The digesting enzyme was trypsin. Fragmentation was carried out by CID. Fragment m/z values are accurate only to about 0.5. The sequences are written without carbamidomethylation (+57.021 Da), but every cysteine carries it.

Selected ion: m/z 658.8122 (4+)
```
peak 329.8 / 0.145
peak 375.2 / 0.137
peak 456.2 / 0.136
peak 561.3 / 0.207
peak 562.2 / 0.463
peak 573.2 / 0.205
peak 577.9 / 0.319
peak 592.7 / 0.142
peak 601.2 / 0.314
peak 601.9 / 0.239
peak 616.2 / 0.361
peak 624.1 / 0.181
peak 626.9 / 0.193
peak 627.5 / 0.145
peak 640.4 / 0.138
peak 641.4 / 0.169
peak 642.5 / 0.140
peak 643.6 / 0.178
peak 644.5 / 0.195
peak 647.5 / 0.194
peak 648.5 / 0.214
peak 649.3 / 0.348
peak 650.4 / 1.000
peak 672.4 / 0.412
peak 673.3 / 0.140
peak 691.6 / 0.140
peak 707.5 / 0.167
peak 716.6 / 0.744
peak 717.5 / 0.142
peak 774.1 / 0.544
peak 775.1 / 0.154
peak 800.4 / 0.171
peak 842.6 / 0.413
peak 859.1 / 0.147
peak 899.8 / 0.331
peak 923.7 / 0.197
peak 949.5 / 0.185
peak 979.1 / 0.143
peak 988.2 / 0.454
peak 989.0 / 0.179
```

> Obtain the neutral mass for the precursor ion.
2631.220 Da; that is (m/z − 1.00728) times 4.

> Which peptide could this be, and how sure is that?
RAVESEYNHDERTEEEPSVLSR - high, 99%

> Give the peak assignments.
* 375.2 = y3 +LSR
* 561.3 = y5 +SV
* 329.8 = y6^2 +P
* 716.6 = y12^2
* 774.1 = y13^2 +D
* 842.6 = y14^2 +H
* 562.2 = y14^3
* 899.8 = y15^2 +N
* 456.2 = b4
* 672.4 = b6 +SE
* 949.5 = b8 +YN
* 601.2 = b10^2 +HD
* 859.1 = b14^2
* 573.2 = b14^3
* 923.7 = b15^2 +E
* 616.2 = b15^3
* 988.2 = b16^2 +E
* 640.4 = y6-H2O
* 641.4 = y6-NH3
* 707.5 = y12-H2O^2
* 979.1 = b16-H2O^2
* 691.6 = b17^3 or y17-H2O^3
* 673.3 = b6 13C